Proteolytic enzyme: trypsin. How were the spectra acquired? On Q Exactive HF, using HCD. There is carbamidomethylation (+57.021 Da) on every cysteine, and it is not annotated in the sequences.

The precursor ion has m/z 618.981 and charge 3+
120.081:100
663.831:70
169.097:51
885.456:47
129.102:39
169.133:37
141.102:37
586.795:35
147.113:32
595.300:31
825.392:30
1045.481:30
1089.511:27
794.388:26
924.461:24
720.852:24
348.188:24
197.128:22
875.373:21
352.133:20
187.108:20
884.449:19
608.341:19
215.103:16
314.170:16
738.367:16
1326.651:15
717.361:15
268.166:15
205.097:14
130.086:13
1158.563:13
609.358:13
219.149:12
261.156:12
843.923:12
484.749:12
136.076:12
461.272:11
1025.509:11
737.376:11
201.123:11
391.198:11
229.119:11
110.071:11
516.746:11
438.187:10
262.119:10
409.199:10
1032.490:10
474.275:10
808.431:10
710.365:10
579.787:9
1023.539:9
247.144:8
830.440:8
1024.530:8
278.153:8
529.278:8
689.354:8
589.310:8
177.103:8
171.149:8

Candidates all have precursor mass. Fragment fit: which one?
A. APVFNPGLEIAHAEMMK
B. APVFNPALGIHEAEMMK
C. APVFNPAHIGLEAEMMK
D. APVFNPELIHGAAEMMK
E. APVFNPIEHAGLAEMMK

B fits best. Totals of matched b and y ions: 13 for A, 17 for B, 14 for C, 12 for D and 12 for E.

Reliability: 0.99
Ions assigned: imm. F (120.081); y12^2 (663.831); b2 (169.097); y1-H2O (129.102); PV-CO internal (169.133); a2 (141.102); y1 (147.113); y16^3 (595.300); y9 (1045.481); y14^2 (794.388); y13^2 (720.852); PV internal (197.128); y7 (875.373); y12 (1326.651); b3 (268.166); y3^2 (205.097); y1-NH3 (130.086); y10 (1158.563); VF-CO internal (219.149); y15^2 (843.923); imm. H (110.071); y7^2 (438.187); FN internal (262.119); y3 (409.199); y10^2 (579.787); VF internal (247.144); y2 (278.153); b5 (529.278)